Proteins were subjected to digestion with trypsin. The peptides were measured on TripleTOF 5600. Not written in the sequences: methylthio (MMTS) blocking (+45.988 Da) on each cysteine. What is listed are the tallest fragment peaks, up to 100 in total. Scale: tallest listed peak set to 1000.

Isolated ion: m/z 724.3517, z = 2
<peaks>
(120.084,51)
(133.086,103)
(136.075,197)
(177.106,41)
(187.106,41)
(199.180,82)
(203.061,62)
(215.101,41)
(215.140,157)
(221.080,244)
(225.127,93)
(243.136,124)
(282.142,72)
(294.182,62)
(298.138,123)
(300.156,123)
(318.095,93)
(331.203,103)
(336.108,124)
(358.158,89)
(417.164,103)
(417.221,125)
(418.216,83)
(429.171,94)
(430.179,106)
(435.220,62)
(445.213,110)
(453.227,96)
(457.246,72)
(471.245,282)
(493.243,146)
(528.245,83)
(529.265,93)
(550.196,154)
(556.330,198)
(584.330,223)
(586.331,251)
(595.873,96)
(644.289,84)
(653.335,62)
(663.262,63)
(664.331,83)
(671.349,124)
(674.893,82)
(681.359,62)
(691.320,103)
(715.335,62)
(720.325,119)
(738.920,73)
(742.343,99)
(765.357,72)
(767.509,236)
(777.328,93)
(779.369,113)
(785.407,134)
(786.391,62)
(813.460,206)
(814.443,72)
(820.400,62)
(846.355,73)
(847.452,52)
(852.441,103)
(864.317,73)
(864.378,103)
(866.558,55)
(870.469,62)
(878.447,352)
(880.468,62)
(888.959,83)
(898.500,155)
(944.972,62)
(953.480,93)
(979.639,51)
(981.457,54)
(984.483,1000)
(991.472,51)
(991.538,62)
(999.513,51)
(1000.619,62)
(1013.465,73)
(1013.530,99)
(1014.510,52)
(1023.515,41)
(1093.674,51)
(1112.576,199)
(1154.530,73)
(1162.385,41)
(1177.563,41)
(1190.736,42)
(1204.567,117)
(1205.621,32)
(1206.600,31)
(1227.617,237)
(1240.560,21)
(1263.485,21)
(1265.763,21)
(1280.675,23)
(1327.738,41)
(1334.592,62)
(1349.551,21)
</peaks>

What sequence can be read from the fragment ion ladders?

From precursor m/z 724.3517 and charge 2+, the neutral mass comes to 1446.689 Da.

We read the y series from the C-terminus, starting from water plus a proton (19.018):
y2 221.080: +202.062 = perhaps A + M, or D + S (order unknown)
y3 336.108: +115.028 = D
y5 550.196: +214.088 = perhaps D + V (order unknown)
y6 663.262: +113.066 = L/I
y(n) 1334.592: +671.330 = a gap, not read here
Beyond the last y ion, up to the whole peptide (MH+): 113.10 = L/I

Reading the b ions from the N-terminus, with a proton (1.007) as the start:
b(n) 471.245: +470.238 = a gap, not read here
b(n) 584.330: +113.085 = L/I
b(n) 671.349: +87.019 = S
b(n) 785.407: +114.058 = a gap consistent with N, or G + G
b(n) 898.500: +113.093 = L/I
b(n) 1013.530: +115.030 = D
b(n) 1227.617: +214.087 = perhaps D + V (order unknown)
From the end of the b ladder to the whole peptide (MH+, less water): 202.07 = perhaps A + M, or D + S (order unknown)

From b 471.245, y 1334.592 and the neutral mass: 357.13 = a gap, not read here
From b 1013.530, y 336.108 and the neutral mass: 99.07 = V

That gives L[gap 357.13]LS[gap 114.058]LDVD[gap 202.062]; these steps do not settle the rest. L = Leu or Ile.

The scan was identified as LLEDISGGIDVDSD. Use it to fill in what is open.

- LED: calculated 357.154, observed 357.13
- GG: calculated 114.043, observed 114.058
- SD: calculated 202.059, observed 202.062
Whole peptide: calculated 1446.673 Da, measured 1446.689.

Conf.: 0.90
Explained peaks:
- 221.080: y2 +SD
- 336.108: y3 +D
- 550.196: y5 +DV
- 663.262: y6 +I
- 720.325: y7 +G
- 777.328: y8 +G
- 864.378: y9 +S
- 1334.592: y13
- 471.245: b4
- 584.330: b5 +I
- 671.349: b6 +S
- 785.407: b8 +GG
- 898.500: b9 +I
- 1013.530: b10 +D
- 1112.576: b11 +V
- 1227.617: b12 +D
- 203.061: y2-H2O
- 318.095: y3-H2O
- 417.164: y4-H2O
- 846.355: y9-H2O
- 453.227: b4-H2O
- 653.335: b6-H2O
- 880.468: b9-H2O
- 199.180: a2
- 556.330: a5
- 715.335: parent-H2O^2
- 358.158: int LED